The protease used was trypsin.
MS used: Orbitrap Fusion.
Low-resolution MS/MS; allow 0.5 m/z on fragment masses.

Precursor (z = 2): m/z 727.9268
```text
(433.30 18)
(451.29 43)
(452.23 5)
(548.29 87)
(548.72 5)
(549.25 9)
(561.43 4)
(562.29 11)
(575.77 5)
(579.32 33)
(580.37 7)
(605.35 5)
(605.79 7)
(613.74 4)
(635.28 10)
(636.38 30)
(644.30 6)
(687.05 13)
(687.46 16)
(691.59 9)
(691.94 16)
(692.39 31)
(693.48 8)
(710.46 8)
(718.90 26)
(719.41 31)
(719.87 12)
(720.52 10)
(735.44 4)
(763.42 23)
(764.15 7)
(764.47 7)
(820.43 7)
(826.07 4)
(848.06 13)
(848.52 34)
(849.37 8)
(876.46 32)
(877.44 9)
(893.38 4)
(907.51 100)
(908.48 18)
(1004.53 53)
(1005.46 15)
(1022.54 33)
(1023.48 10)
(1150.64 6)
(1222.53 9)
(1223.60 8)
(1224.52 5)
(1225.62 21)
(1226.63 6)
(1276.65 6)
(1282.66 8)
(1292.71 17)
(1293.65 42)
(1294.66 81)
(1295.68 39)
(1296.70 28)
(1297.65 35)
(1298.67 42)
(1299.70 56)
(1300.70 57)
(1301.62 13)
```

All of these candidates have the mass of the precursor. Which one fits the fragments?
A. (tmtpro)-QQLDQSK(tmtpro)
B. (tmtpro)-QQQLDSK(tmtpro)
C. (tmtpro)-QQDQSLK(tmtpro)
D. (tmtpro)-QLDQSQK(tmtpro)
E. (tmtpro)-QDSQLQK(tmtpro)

E

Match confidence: 99%
Assigned peaks:
- 433.30: b(1)
- 451.29: y(1)
- 452.23: y(1) isotope
- 548.29: b(2)
- 561.43: y(2)-H2O
- 562.29: y(2)-NH3
- 579.32: y(2)
- 580.37: y(2) isotope
- 635.28: b(3)
- 692.39: y(3)
- 693.48: y(3) isotope
- 718.90: precursor-H2O 2+
- 735.44: a(4)
- 763.42: b(4)
- 820.43: y(4)
- 876.46: b(5)
- 877.44: b(5) isotope
- 907.51: y(5)
- 908.48: y(5) isotope
- 1004.53: b(6)
- 1005.46: b(6) isotope
- 1022.54: y(6)
- 1023.48: y(6) isotope